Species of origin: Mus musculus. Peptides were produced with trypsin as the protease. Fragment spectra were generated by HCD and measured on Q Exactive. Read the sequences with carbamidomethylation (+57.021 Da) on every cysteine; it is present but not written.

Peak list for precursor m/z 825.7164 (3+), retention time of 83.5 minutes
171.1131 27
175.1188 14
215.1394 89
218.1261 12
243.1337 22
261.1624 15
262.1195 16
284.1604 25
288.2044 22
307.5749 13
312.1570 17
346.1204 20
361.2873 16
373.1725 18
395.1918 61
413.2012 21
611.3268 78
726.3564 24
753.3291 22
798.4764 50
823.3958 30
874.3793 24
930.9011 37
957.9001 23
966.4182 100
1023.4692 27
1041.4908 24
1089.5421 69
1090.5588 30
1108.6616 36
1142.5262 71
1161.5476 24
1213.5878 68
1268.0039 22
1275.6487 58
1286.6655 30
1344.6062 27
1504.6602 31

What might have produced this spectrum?
EISTLANNQCMATESVDHELGR
Estimated confidence: confident, 99%

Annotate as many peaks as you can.
  175.1188 y1 +R
  611.3268 y5
  726.3564 y6 +D
  1041.4908 y9 +ESV
  1142.5262 y10 +T
  1213.5878 y11 +A
  1344.6062 y12 +M
  1504.6602 y13 +C
  930.9011 y16^2 +NNQ
  966.4182 y17^2 +A
  243.1337 b2 +EI
  1023.4692 y9-H2O
  957.9001 y17-NH3^2
  312.1570 b3-H2O
  413.2012 b4-H2O
  215.1394 a2
  171.1131 internal-LG

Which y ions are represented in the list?
y1, y5, y6, y9, y10, y11, y12, y13, y16 and y17.